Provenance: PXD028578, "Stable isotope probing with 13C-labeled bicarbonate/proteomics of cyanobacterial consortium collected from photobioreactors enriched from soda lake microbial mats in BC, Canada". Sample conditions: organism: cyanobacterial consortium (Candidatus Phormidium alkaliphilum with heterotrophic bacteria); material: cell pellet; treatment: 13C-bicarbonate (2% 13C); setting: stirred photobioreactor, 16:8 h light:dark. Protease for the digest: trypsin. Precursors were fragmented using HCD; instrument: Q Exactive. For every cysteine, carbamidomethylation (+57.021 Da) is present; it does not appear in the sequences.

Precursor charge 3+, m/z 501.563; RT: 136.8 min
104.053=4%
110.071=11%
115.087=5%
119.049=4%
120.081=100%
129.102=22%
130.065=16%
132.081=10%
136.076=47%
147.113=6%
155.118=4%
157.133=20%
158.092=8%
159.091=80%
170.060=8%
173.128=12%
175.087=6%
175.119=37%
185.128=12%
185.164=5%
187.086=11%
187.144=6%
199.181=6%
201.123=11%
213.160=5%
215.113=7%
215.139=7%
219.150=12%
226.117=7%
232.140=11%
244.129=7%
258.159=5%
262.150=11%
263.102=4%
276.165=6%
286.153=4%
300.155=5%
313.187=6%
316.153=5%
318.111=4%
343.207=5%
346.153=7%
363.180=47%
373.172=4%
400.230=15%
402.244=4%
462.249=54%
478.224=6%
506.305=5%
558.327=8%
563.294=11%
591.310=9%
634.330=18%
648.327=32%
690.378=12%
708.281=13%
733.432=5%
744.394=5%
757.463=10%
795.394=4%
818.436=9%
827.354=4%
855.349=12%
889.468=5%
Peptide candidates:
- KDEDGYFWVMGR, almost certain
Modifications: none | Elemental formula: C68H95N17O20S | Monoisotopic mass: 1501.6660 Da | Intensity explained: 59% | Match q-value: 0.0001 | Observed mass: 1501.667 Da
Ion assignments: imm M (104.05); imm F (120.08); imm Y (136.08); y1-NH3 (158.09); imm W (159.09); y1 (175.12); b3²⁺ (187.09); y2-NH3 (215.11); b2-H2O (226.12); y2 (232.14); b2 (244.13); int(WV-CO) (258.16); int(WV) (286.15); y5-NH3²⁺ (316.15); y3-NH3 (346.15); y3 (363.18); b3 (373.17); y4 (462.25); y5 (648.33); b6 (708.28); y6 (795.39); a7 (827.35); b7 (855.35)